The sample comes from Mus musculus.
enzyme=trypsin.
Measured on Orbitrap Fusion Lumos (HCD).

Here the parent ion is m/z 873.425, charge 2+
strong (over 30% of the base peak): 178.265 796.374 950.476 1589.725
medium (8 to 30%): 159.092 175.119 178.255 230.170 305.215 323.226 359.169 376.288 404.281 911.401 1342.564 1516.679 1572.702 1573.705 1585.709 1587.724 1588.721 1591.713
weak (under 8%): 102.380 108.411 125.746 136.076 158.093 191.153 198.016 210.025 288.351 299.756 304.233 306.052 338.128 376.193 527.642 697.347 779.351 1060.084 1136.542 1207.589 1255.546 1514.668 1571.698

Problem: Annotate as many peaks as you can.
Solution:
m/z 136.076: imm(Y)
m/z 158.093: y1-NH3
m/z 159.092: imm(W)
m/z 175.119: y1
m/z 305.215: whole tag
m/z 359.169: y3-NH3
m/z 376.193: y3
m/z 376.288: a1
m/z 404.281: b1
m/z 779.351: y6-NH3
m/z 796.374: y6
m/z 911.401: y7
m/z 950.476: b6
m/z 1136.542: b7
m/z 1207.589: b8
m/z 1342.564: y11

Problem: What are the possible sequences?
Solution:
  (+304.21)-VSSQEDWAYNSR | 0.99

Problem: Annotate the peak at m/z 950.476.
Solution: m/z 950.476 is b6: the first 6 residues (VSSQED), charge 1+.

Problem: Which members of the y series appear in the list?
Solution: y1, y3, y6, y7 and y11.

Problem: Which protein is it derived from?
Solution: Beta-mannosidase (Manba, Q8K2I4), residues 569 to 580.

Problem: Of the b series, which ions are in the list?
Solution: b1, b6, b7 and b8.